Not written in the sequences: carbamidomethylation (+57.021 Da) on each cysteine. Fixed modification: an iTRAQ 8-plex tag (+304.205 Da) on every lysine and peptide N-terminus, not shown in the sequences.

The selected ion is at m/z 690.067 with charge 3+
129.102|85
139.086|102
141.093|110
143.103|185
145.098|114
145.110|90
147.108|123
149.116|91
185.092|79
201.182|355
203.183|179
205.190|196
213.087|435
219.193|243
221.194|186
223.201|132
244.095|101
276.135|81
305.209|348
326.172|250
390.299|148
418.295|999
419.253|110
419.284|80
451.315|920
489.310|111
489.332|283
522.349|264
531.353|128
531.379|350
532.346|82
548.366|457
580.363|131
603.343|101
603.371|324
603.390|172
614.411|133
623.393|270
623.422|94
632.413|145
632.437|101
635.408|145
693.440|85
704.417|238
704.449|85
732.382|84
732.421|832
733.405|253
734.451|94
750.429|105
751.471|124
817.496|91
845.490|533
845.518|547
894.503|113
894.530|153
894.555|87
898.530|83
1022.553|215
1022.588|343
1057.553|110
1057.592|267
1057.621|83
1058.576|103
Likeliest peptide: LANELPDLFQTAK
How sure: 99%
Could also be: none in contention
Modifications: only the fixed ones; Elemental formula: C80[13C]14H154N22[15N]2O27; Calculated mass: 2067.1826 Da; Intensity explained: 46%; Bonds covered: 11 of 12; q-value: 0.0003; Measured neutral mass: 2067.179 Da; Order taken from the database: P6-D7
Peak assignments: {"451.32": "y1", "522.35": "y2", "623.39": "y3", "751.47": "y4", "898.53": "y5", "733.41": "y10++", "418.30": "b1", "489.33": "b2", "603.37": "b3", "732.42": "b4", "845.49": "b5", "1057.59": "b7", "603.34": "y8-H2O++", "390.30": "a1", "704.42": "a4", "326.17": "int LPD", "305.21": "tag ion"}

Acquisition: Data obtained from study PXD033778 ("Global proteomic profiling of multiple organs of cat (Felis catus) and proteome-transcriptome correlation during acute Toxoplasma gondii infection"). The sample derives from Felis catus. Conditions of this sample: time: 7 days post-infection. Digestion enzyme: trypsin. Instrument used: TripleTOF 5600.